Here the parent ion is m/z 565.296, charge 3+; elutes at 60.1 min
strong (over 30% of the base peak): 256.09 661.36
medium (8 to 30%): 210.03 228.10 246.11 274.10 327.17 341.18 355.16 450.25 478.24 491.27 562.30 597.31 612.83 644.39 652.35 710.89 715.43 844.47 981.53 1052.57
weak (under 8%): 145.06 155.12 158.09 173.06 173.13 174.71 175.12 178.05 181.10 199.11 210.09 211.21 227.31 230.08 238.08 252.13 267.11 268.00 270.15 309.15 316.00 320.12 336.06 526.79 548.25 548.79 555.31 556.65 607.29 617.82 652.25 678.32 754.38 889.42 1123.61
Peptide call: DGTVPTAAHEAPLMRK
Estimated probability: 0.99
Competing matches: n/a
Modified residues: none
Monoisotopic mass: 1692.8617 Da
Matched intensity: 70%
Bond coverage: 10 of 15
Observed mass: 1692.866 Da
Order not shown by the fragments: D1-G2, P12-K16
Labelled peaks: 145.06 a2+ | 173.06 b2+ | 181.10 int PT-H2O | 199.11 int PT | 246.11 a3+ | 252.13 int PTA-H2O | 256.09 b3-H2O+ | 267.11 int HE | 270.15 int PTA | 274.10 b3+ | 341.18 int PTAA | 355.16 b4-H2O+ | 478.24 int PTAAH | 491.27 y8++ | 526.79 y9++ | 562.30 y10++ | 607.29 int PTAAHE | 612.83 y11++ | 644.39 y5+ | 652.35 y12-H2O++ | 661.36 y12++ | 710.89 y13++ | 715.43 y6+ | 844.47 y7+ | 981.53 y8+ | 1052.57 y9+ | 1123.61 y10+

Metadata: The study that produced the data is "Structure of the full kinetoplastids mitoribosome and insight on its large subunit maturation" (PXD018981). Species in the dataset: Leishmania tarentolae and Trypanosoma cruzi cruzi. Digestion of the proteins employed trypsin. Run on Q Exactive.